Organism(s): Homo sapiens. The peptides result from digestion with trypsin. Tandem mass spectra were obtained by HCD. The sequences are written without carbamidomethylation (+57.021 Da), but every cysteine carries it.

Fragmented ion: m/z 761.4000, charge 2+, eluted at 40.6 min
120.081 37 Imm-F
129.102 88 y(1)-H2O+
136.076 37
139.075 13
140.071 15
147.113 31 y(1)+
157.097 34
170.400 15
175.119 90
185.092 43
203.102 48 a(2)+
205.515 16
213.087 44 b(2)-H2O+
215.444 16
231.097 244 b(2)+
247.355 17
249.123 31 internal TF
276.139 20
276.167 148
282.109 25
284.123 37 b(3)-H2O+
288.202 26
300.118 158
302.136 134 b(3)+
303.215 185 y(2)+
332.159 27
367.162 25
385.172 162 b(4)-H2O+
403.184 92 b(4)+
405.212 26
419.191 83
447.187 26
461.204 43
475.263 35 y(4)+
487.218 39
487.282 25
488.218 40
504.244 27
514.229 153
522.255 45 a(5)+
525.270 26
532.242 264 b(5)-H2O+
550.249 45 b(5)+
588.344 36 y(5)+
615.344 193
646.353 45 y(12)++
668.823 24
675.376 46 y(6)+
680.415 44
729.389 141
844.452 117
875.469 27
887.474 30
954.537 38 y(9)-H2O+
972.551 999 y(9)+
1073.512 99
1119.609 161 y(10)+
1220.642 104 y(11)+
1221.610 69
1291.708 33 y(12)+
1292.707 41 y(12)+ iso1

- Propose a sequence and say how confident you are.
  TQ(+0.98)ATFPISSLGDRK
Chance of being right: 99%
Other contenders: -

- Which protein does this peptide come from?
  Protein 4.2 (EPB42, P16452), residues 75 to 88.